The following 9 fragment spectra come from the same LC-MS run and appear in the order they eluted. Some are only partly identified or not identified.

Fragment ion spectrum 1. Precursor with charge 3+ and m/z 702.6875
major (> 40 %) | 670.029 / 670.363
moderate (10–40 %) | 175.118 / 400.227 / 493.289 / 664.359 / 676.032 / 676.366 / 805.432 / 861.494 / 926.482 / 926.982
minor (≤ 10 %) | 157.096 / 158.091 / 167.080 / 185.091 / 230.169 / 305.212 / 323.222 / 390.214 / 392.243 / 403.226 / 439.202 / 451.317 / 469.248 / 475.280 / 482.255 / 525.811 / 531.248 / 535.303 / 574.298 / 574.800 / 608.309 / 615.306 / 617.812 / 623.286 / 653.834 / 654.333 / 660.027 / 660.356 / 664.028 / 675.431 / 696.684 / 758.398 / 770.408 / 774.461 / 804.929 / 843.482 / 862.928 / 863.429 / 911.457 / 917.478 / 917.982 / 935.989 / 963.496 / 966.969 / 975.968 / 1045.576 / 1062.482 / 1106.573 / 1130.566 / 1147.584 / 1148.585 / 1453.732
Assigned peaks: 175.118 (y1), 400.227 (y3), 439.202 (y7^2), 531.248 (y9^2), 623.286 (y11^2), 392.243 (b1), 493.289 (b2), 774.461 (b5), 861.494 (b6), 1045.576 (b8), 158.091 (y1-NH3), 469.248 (y4-H3PO4), 390.214 (y7-H3PO4^2), 963.496 (y9-H3PO4), 482.255 (y9-H3PO4^2), 1147.584 (y11-H3PO4), 574.298 (y11-H3PO4^2), 617.812 (y12-H3PO4^2), 758.398 (y15-H3PO4^2), 475.280 (b2-H2O), 843.482 (b6-H2O), 804.929 (b14-H3PO4^2), 917.478 (b16-H3PO4^2), 670.029 (precursor-H3PO4^3), 696.684 (precursor-H2O^3), 157.096 (int SP-CO), 167.080 (int SP-H2O), 185.091 (int SP), 305.212 (whole tag), 574.800 (y11-H3PO4^2+i), 670.363 (precursor-H3PO4^3+i), 805.432 (b14-H3PO4^2+i), 917.982 (b16-H3PO4^2+i), 1148.585 (y11-H3PO4+i)
Suggested sequence: [TMTpro]-STPLASPSPSPGRS[Phospho]PQR, probability 0.99
Error: -8.8 ppm
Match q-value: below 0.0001

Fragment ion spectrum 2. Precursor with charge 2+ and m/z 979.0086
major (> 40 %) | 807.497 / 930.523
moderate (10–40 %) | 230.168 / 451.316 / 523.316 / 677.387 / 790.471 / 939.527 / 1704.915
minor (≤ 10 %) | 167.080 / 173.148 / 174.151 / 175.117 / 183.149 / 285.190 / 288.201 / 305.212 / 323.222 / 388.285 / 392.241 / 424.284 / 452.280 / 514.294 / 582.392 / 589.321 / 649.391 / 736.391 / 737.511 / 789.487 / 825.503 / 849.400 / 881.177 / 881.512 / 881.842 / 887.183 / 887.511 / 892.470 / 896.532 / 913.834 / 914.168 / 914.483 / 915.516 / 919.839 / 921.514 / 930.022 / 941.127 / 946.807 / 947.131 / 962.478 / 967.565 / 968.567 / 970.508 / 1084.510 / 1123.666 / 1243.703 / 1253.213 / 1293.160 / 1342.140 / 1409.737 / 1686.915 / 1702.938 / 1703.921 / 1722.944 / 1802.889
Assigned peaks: 451.316 (y1), 896.532 (y6), 967.565 (y7), 1123.666 (y9), 392.241 (b1), 589.321 (b3-H3PO4), 736.391 (b4-H3PO4), 892.470 (b6-H3PO4), 930.022 (precursor-H3PO4^2), 970.508 (precursor-NH3^2), 305.212 (whole tag), 968.567 (y7+i)
Suggested sequence: [TMTpro]-SQS[Phospho]FGVASASSIK[TMTpro], probability 0.85
Error: -9.6 ppm
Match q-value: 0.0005

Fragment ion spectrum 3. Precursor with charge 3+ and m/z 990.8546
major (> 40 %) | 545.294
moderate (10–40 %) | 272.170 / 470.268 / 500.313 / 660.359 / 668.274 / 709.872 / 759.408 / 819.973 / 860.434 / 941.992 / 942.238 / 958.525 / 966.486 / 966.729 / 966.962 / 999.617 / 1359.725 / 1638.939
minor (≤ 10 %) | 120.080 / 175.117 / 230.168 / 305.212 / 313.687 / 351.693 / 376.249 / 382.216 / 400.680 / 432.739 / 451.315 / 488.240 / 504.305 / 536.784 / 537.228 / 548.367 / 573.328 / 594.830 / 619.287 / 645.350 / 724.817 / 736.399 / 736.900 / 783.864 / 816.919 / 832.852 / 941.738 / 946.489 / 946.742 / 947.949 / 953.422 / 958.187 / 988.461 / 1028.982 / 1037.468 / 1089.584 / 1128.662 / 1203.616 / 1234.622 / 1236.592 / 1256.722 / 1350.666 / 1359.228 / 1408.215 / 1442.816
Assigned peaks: 175.117 (y1), 272.170 (y2), 999.617 (y6), 500.313 (y6^2), 1128.662 (y7), 1256.722 (y8), 1442.816 (y10), 1638.939 (y12), 819.973 (y12^2), 376.249 (b1), 504.305 (b2), 573.328 (b3-H2O), 660.359 (b4-H3PO4), 1234.622 (b10-H3PO4), 958.187 (precursor-H3PO4^3), 120.080 (F immonium), 305.212 (whole tag), 958.525 (precursor-H3PO4^3+i)
Suggested sequence: [TMTpro]-AQSS[Phospho]PASATFPVSVQEPPTK[TMTpro]PR, probability 0.45; alternatively [TMTpro]-AQS[Phospho]SPASATFPVSVQEPPTK[TMTpro]PR, probability 0.40
The doubt is over which residue is modified.

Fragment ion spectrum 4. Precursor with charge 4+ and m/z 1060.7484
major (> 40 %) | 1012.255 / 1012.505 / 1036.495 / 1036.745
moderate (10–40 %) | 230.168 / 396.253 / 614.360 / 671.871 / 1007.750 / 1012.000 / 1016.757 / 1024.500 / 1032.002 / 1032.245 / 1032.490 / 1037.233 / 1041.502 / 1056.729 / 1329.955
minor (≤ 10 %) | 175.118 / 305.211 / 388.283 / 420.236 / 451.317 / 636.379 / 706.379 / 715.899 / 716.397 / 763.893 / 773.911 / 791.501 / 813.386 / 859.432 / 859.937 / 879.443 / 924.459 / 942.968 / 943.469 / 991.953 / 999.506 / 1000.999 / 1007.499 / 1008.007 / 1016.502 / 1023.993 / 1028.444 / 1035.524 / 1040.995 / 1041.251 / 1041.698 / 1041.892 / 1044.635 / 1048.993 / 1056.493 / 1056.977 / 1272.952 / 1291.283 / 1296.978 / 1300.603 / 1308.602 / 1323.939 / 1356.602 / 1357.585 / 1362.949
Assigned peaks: 175.118 (y1), 791.501 (y4), 396.253 (y4^2), 1308.602 (y21^2), 420.236 (b1), 614.360 (b5^2), 671.871 (b6^2), 991.953 (b11^2), 1356.602 (b18^2), 1012.505 (y6-NH3), 715.899 (y11-H3PO4^2), 813.386 (y12-H2O^2), 859.432 (y14-H3PO4^2), 1028.444 (y16-H2O^2), 1023.993 (y17-H3PO4^2), 1357.585 (y22-NH3^2), 706.379 (b7-H3PO4^2), 763.893 (b8-H3PO4^2), 942.968 (b11-H3PO4^2), 999.506 (b12-H3PO4^2), 1056.493 (precursor-NH3^4), 305.211 (whole tag), 716.397 (y11-H3PO4^2+i), 859.937 (y14-H3PO4^2+i), 943.469 (b11-H3PO4^2+i), 1024.500 (y17-H3PO4^2+i)
Suggested sequence: [TMTpro]-DIK[TMTpro]FDDS[Phospho]DTEQIAEEGDDNLANSAS[Phospho]PSK[TMTpro]R, probability 0.70; alternatively [TMTpro]-DIK[TMTpro]FDDS[Phospho]DTEQIAEEGDDNLANS[Phospho]ASPSK[TMTpro]R, probability 0.20
The doubt is over which residue is modified.

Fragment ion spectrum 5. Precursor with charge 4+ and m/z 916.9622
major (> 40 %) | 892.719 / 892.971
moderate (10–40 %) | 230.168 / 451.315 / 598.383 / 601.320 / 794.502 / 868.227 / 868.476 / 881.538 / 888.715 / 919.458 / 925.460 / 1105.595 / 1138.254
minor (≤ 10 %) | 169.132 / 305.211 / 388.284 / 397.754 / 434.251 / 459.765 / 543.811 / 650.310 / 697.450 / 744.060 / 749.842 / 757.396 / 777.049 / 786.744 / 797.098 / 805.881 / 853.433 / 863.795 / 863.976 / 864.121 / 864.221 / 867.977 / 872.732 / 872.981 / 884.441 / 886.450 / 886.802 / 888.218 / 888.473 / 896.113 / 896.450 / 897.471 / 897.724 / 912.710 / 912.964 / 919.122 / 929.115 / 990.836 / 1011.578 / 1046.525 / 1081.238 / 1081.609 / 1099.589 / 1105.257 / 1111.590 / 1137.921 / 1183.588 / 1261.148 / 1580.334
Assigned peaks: 451.315 (y1), 598.383 (y2), 697.450 (y3), 794.502 (y4), 397.754 (y4^2), 881.538 (y5), 1081.609 (y7), 434.251 (b1), 459.765 (b6^2), 650.310 (b9^2), 543.811 (b8-H3PO4^2), 601.320 (b9-H3PO4^2), 805.881 (b12-H3PO4^2), 912.710 (precursor-NH3^4), 305.211 (whole tag), 912.964 (precursor-NH3^4+i)
Suggested sequence: [TMTpro]-EGALSRVS[Phospho]DES[Phospho]LSK[TMTpro]VQEAESPVFK[TMTpro], probability 0.60; alternatively [TMTpro]-EGALSRVS[Phospho]DESLS[Phospho]K[TMTpro]VQEAESPVFK[TMTpro], probability 0.15; alternatively [TMTpro]-EGALS[Phospho]RVSDES[Phospho]LSK[TMTpro]VQEAESPVFK[TMTpro], probability 0.10
The doubt is over which residue is modified.

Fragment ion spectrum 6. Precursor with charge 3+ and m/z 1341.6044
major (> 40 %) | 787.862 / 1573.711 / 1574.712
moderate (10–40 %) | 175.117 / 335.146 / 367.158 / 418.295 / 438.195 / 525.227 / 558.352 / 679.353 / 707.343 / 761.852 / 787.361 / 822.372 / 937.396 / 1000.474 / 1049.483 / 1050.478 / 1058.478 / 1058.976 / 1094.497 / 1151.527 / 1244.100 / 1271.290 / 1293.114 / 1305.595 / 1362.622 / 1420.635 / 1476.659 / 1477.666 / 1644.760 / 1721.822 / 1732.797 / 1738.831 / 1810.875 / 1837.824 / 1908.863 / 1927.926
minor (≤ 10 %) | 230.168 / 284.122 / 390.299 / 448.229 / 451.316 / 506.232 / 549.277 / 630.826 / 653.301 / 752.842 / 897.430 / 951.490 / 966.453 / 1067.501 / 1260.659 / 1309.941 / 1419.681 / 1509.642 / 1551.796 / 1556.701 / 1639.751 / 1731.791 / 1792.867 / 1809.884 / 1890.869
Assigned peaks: 175.117 (y1), 335.146 (y2), 448.229 (y3), 549.277 (y4), 707.343 (y6), 822.372 (y7), 937.396 (y8), 1050.478 (y9), 1151.527 (y10), 1305.595 (y12), 653.301 (y12^2), 1362.622 (y13), 1476.659 (y15), 1573.711 (y16), 787.361 (y16^2), 1644.760 (y17), 1731.791 (y18), 1058.478 (y22^2), 418.295 (b1), 897.430 (b6), 1509.642 (b12), 558.352 (b3-H3PO4), 966.453 (b7-H3PO4), 1067.501 (b8-H3PO4), 1738.831 (b15-H3PO4), 1809.884 (b16-H3PO4), 390.299 (a1), 284.122 (int PEG), 787.862 (y16^2+i), 1477.666 (y15+i), 1574.712 (y16+i), 1732.797 (y18+i), 1810.875 (b16-H3PO4+i)
Suggested sequence: [TMTpro]-LAS[Phospho]PSGS[Phospho]TSSGLEVVAPEGTSAPGGGPGTLDDSATIC[Carbamidomethyl]R, probability 0.60; alternatively [TMTpro]-LAS[Phospho]PSGSTSS[Phospho]GLEVVAPEGTSAPGGGPGTLDDSATIC[Carbamidomethyl]R, probability 0.15; alternatively [TMTpro]-LAS[Phospho]PSGSTS[Phospho]SGLEVVAPEGTSAPGGGPGTLDDSATIC[Carbamidomethyl]R, probability 0.10; alternatively [TMTpro]-LAS[Phospho]PSGST[Phospho]SSGLEVVAPEGTSAPGGGPGTLDDSATIC[Carbamidomethyl]R, probability 0.10
The doubt is over which residue is modified.

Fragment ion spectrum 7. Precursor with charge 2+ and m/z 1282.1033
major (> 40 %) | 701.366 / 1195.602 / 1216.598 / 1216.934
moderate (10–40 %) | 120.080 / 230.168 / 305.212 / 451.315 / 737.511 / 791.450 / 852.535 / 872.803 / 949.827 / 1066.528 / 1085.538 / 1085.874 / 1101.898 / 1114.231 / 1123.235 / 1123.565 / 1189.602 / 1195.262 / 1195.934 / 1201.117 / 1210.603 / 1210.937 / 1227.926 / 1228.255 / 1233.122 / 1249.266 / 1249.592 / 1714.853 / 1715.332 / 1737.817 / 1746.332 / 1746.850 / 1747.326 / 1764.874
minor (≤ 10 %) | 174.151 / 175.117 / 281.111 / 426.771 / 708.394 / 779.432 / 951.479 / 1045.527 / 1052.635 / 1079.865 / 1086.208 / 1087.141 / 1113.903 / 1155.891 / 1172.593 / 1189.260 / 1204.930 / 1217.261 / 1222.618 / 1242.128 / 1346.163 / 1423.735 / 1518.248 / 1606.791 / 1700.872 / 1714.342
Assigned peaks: 175.117 (y1), 701.366 (y6), 708.394 (b4), 779.432 (b5), 1606.791 (b14-H3PO4), 1764.874 (b16-H3PO4), 1233.122 (precursor-H3PO4^2), 120.080 (F immonium), 305.212 (whole tag)
Suggested sequence: [TMTpro]-FGQAAT[Phospho]M[Oxidation]EGIGAIGGTPPAFNR, probability 0.30; alternatively [TMTpro]-FGQAATM[Oxidation]EGIGAIGGT[Phospho]PPAFNR, probability 0.25
The doubt is over which residue is modified.

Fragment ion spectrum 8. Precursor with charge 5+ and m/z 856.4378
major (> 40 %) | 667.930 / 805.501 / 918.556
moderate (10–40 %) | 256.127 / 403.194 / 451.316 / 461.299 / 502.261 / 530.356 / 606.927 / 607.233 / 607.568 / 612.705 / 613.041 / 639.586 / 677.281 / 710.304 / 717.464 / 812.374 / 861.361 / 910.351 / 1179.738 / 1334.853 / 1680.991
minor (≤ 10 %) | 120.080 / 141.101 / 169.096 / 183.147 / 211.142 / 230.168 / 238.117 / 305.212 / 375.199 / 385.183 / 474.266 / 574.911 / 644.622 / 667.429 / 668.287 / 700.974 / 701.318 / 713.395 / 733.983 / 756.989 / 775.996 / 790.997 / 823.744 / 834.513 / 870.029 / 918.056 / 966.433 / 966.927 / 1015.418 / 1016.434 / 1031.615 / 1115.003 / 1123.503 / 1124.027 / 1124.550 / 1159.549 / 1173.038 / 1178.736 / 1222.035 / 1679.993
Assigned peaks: 451.316 (y1), 805.501 (y5), 1334.853 (y7), 667.930 (y7^2), 717.464 (y8^2), 790.997 (y9^2), 834.513 (y10^2), 870.029 (y11^2), 918.556 (y12^2), 612.705 (y12^3), 713.395 (b3), 910.351 (b13^2), 607.233 (b13^3), 639.586 (b14^3), 1015.418 (b15^2), 677.281 (b15^3), 710.304 (b16^3), 733.983 (b17^3), 1222.035 (b20^2), 861.361 (b13-H3PO4^2), 966.433 (b15-H3PO4^2), 1123.503 (b19-H3PO4^2), 1173.038 (b20-H3PO4^2), 141.101 (int PA-CO), 169.096 (int PA), 183.147 (int PL-CO), 211.142 (int PL), 238.117 (int PAS-H2O), 256.127 (int PAS), 403.194 (int PASF), 502.261 (int PASFV), 530.356 (int PK[TMTpro]), 120.080 (F immonium), 305.212 (whole tag), 607.568 (b13^3+i), 613.041 (y12^3+i), 966.927 (b15-H3PO4^2+i)
Suggested sequence: [TMTpro]-RHDSSGS[Phospho]GHS[Phospho]AFEPLVASGVPASFVPK[TMTpro]PGSLK[TMTpro], probability 0.25; alternatively [TMTpro]-RHDSS[Phospho]GSGHS[Phospho]AFEPLVASGVPASFVPK[TMTpro]PGSLK[TMTpro], probability 0.15; alternatively [TMTpro]-RHDSS[Phospho]GS[Phospho]GHSAFEPLVASGVPASFVPK[TMTpro]PGSLK[TMTpro], probability 0.15; alternatively [TMTpro]-RHDS[Phospho]SGSGHS[Phospho]AFEPLVASGVPASFVPK[TMTpro]PGSLK[TMTpro], probability 0.15
The doubt is over which residue is modified.

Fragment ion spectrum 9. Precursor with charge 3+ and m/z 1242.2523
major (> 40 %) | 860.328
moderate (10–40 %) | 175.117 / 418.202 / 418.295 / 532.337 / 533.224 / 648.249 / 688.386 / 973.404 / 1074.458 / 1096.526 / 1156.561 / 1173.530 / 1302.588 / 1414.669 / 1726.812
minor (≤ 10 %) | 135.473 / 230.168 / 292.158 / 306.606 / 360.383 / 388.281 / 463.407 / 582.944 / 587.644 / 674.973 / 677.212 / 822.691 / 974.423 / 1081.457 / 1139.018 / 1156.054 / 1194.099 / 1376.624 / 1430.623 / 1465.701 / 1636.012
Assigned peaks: 175.117 (y1), 418.202 (y3), 533.224 (y4), 648.249 (y5), 860.328 (y7), 973.404 (y8), 1074.458 (y9), 1173.530 (y10), 1414.669 (y12), 418.295 (b1), 532.337 (b2), 1096.526 (b7), 1726.812 (b14), 688.386 (b4-H3PO4), 1465.701 (b11-H2O)
Suggested sequence: [TMTpro]-INSS[Phospho]PNVNTTASGVEDLNIIQVTIPDDDNER, probability 0.75; alternatively [TMTpro]-INS[Phospho]SPNVNTTASGVEDLNIIQVTIPDDDNER, probability 0.15
The doubt is over which residue is modified.

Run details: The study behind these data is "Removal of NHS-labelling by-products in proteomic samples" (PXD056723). The study covers Homo sapiens and Bos taurus. The sample was digested using trypsin. The peptide ions were fragmented by HCD; the mass spectrometer was Orbitrap Ascend.